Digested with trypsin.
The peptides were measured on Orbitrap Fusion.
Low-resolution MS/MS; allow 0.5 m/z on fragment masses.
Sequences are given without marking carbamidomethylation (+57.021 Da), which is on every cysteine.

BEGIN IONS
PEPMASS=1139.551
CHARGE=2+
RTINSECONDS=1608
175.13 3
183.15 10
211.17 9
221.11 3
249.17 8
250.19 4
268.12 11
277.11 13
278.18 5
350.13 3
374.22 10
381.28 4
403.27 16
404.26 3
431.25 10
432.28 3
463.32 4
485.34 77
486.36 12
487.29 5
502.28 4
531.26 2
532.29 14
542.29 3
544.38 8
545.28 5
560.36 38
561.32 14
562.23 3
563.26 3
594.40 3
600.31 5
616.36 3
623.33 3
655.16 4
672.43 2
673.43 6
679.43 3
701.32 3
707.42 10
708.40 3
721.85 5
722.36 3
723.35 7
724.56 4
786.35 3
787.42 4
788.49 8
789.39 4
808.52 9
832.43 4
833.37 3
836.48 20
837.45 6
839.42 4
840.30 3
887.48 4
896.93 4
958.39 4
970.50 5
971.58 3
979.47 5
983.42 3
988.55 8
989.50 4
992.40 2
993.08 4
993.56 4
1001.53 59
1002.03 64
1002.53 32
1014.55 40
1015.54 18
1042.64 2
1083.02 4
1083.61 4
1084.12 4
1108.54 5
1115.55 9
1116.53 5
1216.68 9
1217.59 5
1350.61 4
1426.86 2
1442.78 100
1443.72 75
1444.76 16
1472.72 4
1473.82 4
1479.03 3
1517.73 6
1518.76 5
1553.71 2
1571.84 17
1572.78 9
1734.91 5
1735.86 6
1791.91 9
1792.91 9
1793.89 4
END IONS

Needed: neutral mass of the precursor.
Mass (neutral) 2277.087 Da, computed as (m/z − 1.00728) × 2.

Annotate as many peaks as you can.
1442.78 is y13; 485.34 is y4; 1443.72 is y13 iso1; 1001.53 is y18++; 1014.55 is y9; 836.48 is b7; 1015.54 is y9 iso1; 1571.84 is y14; 277.11 is b2; 486.36 is y4 iso1; 707.42 is b6; 374.22 is b3; 1791.91 is y16; 1572.78 is y14 iso1; 1115.55 is y10; 808.52 is a7; 1792.91 is y16 iso1; 1216.68 is y11; 544.38 is b5; 249.17 is a2; 788.49 is y7; 673.43 is y12++; 837.45 is b7 iso1; 1735.86 is y15 iso1; 1116.53 is y10 iso1; 1734.91 is y15; 1217.59 is y11 iso1; 721.85 is y13++; 600.31 is y5; 1793.89 is b16; 789.39 is y7 iso1; 1083.02 is y19++; 1472.72 is b13-H2O; 701.32 is y6; 708.40 is b6 iso1; 175.13 is y1; 679.43 is a6; 1553.71 is y14-H2O

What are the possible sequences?
* IYPLGYEPETTPESTDPNVR - 99%

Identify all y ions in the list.
y1, y4, y5, y6, y7, y9, y10, y11, y12, y13, y14, y15, y16, y18 and y19.

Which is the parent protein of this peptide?
Nitroreductase (Nmar_0709, A9A4B6), residues 10 to 29.